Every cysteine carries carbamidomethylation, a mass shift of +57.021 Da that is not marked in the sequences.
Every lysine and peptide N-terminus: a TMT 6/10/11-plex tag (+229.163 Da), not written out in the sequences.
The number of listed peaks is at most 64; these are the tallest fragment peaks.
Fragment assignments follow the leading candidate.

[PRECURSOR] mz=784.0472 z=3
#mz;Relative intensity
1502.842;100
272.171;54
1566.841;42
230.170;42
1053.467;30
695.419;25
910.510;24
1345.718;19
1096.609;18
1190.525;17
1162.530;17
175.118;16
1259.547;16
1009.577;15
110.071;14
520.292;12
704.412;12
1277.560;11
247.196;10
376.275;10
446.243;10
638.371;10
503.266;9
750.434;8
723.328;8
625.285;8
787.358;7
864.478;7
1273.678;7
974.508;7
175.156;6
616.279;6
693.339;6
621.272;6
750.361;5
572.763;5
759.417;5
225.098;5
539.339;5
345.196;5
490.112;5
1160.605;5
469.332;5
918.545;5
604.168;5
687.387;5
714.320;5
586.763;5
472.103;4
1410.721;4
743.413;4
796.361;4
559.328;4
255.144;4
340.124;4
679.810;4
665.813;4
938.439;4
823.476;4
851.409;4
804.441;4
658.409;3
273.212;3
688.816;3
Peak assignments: 110.07: imm H | 175.12: y1+ | 230.17: tag ion | 340.12: int(SDH) | 345.20: b1+ | 503.27: b3+ | 586.76: b9-H2O++ | 679.81: b11-H2O++ | 688.82: b11++ | 693.34: b4+ | 695.42: y6-CH4SO+ | 723.33: b12-H2O++ | 750.36: b5+ | 759.42: y6+ | 787.36: b13-H2O++ | 796.36: b13++ | 823.48: y7-CH4SO+ | 851.41: b6+ | 910.51: y8-CH4SO+ | 938.44: b7+ | 974.51: y8+ | 1009.58: y9-CH4SO+ | 1053.47: b8+ | 1096.61: y10-CH4SO+ | 1160.61: y10+ | 1162.53: a9+ | 1190.53: b9+ | 1259.55: b10-H2O+ | 1277.56: b10+
Proposed peptide: DSAW(+3.99)GTSDHSVSQPIM(+15.99)VQR (more likely than not, 75%); alternatively DSAW(+3.99)GTSDHSVSQP(+15.99)IMVQR (less likely, 10%)
Source protein: Pumilio homolog 1 (Pum1, Q80U78)
Residues: 174-192

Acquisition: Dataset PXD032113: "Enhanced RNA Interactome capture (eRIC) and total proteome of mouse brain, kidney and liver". Biological source: Mus musculus. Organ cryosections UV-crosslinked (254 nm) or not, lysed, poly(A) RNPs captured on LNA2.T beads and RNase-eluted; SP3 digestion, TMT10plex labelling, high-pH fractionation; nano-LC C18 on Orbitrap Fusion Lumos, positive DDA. The sample: strain: C57BL/6J; genotype: wild type. The peptides come from proteins digested with trypsin. MS/MS acquired on Orbitrap Fusion Lumos.